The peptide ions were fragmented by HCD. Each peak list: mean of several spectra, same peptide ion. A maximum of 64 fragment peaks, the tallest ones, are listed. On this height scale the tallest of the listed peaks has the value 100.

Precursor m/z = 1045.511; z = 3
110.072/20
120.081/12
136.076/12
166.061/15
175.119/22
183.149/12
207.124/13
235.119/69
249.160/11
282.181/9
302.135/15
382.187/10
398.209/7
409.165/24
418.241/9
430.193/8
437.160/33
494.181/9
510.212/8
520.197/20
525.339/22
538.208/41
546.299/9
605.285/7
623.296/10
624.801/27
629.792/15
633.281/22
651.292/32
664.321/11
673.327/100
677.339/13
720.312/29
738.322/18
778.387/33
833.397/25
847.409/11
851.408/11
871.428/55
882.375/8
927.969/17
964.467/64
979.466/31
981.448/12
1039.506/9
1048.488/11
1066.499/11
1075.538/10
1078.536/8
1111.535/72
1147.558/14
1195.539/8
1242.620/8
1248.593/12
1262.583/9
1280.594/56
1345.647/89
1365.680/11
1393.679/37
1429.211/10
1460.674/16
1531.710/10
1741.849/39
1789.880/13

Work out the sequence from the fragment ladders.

Precursor record: m/z 1045.511 | charge 3+ | neutral mass 3133.511 Da.

From a start of water plus a proton (19.018), the y ions read from the C-terminal end:
y1 175.119: +156.101 = R
y(n) 418.241: +243.122 = maybe D + K, or R + S; order not shown
y(n) 546.299: +128.058 = Q
y(n) 677.339: +131.040 = M
y(n) 778.387: +101.048 = T
y(n) 964.467: +186.080 = W
y(n) 1111.535: +147.068 = F
y(n) 1248.593: +137.058 = H
y(n) 1345.647: +97.054 = P
y(n) 1460.674: +115.027 = D
y(n) 1531.710: +71.036 = A
y(n) 1741.849: +210.139 = maybe L/I + P; order not shown
How far from the last y ion to MH+? 1392.67 = an unread stretch

b series | from N-terminus | start H+ (1.007):
b(n) 437.160: +436.153 = an unread stretch
b(n) 538.208: +101.048 = T
b(n) 651.292: +113.084 = L/I
b(n) 738.322: +87.030 = S
b(n) 851.408: +113.086 = L/I
b(n) 979.466: +128.058 = Q
b(n) 1066.499: +87.033 = S
b(n) 1280.594: +214.095 = maybe D + V; order not shown
b(n) 1393.679: +113.085 = L/I
b(n) 1789.880: +396.201 = an unread stretch

From these steps alone: [436.153 Da]TLSLQS[214.095 Da]L[210.139 Da]ADPHFWTMQ[243.122 Da]R. L stands for leucine or isoleucine, which have the same mass.

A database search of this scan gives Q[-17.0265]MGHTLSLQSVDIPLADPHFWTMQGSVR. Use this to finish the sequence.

Gap 436.153 -> Q[-17.0265]MGH (436.153)
Gap 214.095 -> VD (214.095)
Gap 210.139 -> PL (210.137)
Gap 243.122 -> GSV (243.122)
Peptide mass: 3133.511 Da (calculated).

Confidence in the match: 0.99
Identified fragments:
673.327 y11++
1345.647 y11
1111.535 y9
235.119 int PH
964.467 y8
1280.594 b12
871.428 y15++
538.208 b5
1741.849 y15
1393.679 b13
778.387 y7
437.160 b4
651.292 b6
979.466 b9
720.312 b7-H2O
624.801 y10++
833.397 b8-H2O
409.165 a4
633.281 b6-H2O
175.119 y1
520.197 b5-H2O
110.072 Imm-H
738.322 b7
927.969 y16++
1460.674 y12
302.135 int SVD
1147.558 b11-H2O
1789.880 b17
207.124 int PH-CO
677.339 y6
1248.593 y10
120.081 Imm-F
1048.488 b10-H2O
1066.499 b10
851.408 b8
664.321 y11-H2O++
1365.680 a13
1531.710 y13
382.187 int PHF
623.296 a6
1262.583 b12-H2O
418.241 y4
1039.506 precursor-H2O+++
546.299 y5
282.181 int PLA
430.193 int QSVD
1242.620 y22++
1078.536 y19++
510.212 a5